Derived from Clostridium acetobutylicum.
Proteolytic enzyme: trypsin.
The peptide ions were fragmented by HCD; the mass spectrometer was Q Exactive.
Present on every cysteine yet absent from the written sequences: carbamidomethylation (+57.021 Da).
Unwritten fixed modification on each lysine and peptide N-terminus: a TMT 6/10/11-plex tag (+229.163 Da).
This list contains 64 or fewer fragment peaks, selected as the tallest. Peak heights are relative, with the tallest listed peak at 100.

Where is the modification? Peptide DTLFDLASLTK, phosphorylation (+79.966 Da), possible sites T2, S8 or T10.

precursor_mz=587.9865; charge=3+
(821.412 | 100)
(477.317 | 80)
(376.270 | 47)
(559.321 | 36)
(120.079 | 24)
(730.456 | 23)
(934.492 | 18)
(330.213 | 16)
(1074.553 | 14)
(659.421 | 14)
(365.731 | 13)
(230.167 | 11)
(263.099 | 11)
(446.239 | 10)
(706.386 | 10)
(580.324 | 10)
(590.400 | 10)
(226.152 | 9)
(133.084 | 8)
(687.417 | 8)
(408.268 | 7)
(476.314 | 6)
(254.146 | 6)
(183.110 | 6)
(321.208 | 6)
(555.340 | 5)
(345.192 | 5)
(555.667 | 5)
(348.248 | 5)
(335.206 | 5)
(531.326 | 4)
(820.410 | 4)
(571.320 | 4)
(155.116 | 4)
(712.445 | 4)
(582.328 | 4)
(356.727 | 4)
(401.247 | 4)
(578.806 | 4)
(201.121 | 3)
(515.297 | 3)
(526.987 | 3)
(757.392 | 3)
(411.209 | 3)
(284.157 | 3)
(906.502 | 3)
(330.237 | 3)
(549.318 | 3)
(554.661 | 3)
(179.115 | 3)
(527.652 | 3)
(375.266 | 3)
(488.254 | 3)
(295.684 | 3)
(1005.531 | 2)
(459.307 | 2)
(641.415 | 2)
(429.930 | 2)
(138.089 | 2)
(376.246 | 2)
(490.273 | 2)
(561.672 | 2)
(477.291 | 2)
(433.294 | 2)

Compatible with y2 at 477.317 and y3 at 590.400: S8. Not compatible: T10. b3 at 559.321, b5 at 821.412 and b6 at 934.492 can be matched with the modification on S8, but not with it on T2. The modification resides on S8; written in full, DTLFDLAS(ph)LTK.

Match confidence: secure, 99%
Annotation:
mz,ion
376.27,y1 +K
477.32,y2 +T
590.40,y3 +L
757.39,y4 +S(ph)
345.19,b1 +D
446.24,b2 +T
559.32,b3 +L
706.39,b4 +F
821.41,b5 +D
934.49,b6 +L
1005.53,b7 +A
459.31,y2-H2O
659.42,y4-H3PO4
330.21,y4-H3PO4^2
730.46,y5-H3PO4
365.73,y5-H3PO4^2
1074.55,b8-H3PO4
531.33,a3
906.50,a6
263.10,internal-FD
120.08,immonium F
230.17,intact tag